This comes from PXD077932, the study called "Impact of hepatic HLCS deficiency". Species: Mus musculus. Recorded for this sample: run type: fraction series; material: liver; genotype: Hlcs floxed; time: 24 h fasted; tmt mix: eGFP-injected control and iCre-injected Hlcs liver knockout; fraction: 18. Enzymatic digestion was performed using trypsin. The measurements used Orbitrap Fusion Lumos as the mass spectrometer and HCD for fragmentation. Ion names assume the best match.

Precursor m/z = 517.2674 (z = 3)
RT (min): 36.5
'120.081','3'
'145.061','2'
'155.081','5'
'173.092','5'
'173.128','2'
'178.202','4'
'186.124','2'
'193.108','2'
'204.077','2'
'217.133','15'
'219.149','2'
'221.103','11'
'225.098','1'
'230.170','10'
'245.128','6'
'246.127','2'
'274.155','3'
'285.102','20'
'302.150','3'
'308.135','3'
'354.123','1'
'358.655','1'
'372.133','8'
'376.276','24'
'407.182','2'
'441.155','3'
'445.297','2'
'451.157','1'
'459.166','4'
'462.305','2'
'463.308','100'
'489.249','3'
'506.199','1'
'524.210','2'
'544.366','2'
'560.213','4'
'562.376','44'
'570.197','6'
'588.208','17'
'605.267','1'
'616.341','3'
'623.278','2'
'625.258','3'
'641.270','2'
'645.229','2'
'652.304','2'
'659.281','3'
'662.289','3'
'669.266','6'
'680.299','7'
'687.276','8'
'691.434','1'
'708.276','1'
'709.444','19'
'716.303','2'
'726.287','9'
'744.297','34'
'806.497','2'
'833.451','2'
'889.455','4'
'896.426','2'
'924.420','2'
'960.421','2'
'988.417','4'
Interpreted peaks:
120.081 → immonium F
155.081 → internal GP
217.133 → internal PF-CO
221.103 → b2-CH4SO
225.098 → internal HS
230.170 → intact tag
245.128 → internal PF
285.102 → b2
302.150 → internal GPF
308.135 → b3-CH4SO
354.123 → b3-H2O
372.133 → b3
376.276 → y1
441.155 → b4-H2O
445.297 → y2-H2O
459.166 → b4
463.308 → y2
524.210 → b5-CH4SO
544.366 → y3-H2O
560.213 → a5
562.376 → y3
570.197 → b5-H2O
588.208 → b5
623.278 → b6-CH4SO
659.281 → a6
669.266 → b6-H2O
680.299 → b7-CH4SO
687.276 → b6
691.434 → y4-H2O
709.444 → y4
716.303 → a7
726.287 → b7-H2O
744.297 → b7
806.497 → y5
924.420 → b9-CH4SO
960.421 → a9
988.417 → b9
Candidates: {"M(ox)HSSEVGPFVSK(tmt)": 0.95}
PTMs: oxidation on M1 and a TMT 6/10/11-plex tag on K12
Calculated mass: 1548.7809 Da
Mass error: -0.4 ppm
Cleavages seen: 10 of 11
Protein's organism: Mus musculus
Order taken from the database: M1-H2